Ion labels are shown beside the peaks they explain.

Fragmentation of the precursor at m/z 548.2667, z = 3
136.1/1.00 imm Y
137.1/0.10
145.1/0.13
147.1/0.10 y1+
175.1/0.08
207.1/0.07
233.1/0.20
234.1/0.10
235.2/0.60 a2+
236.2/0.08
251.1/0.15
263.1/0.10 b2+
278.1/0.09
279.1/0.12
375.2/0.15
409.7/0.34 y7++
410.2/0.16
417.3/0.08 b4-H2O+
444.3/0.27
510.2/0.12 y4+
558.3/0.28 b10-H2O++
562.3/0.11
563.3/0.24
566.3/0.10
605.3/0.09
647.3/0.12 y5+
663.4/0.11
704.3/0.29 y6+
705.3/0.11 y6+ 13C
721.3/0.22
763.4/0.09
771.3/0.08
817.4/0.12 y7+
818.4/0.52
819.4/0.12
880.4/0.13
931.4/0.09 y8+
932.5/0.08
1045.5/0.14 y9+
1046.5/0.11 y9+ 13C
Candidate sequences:
#1 YVTAYNNLGHAYEK 99%
Modifications: none | Theoretical neutral mass: 1641.7787 Da | Precursor mass error: -0.3 ppm | Share of listed intensity explained: 50% | Backbone bonds with an ion: 8 of 13 | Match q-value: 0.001 | Source protein: TPR repeat (Tery_1883, Q114D5) | Protein positions: 124-137 | Taxon: Trichodesmium erythraeum | Measured neutral mass: 1641.778 Da | Order not shown by the fragments: Y1-V2, T3-Y5, A11-E13

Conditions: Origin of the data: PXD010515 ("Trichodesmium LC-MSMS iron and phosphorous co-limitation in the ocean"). Sample source (organism): Trichodesmium erythraeum IMS101. The sample: strain: IMS101. Cleaved with trypsin. Tandem mass spectra were obtained on Orbitrap Fusion. MS2 resolution: low (0.5 m/z tolerance).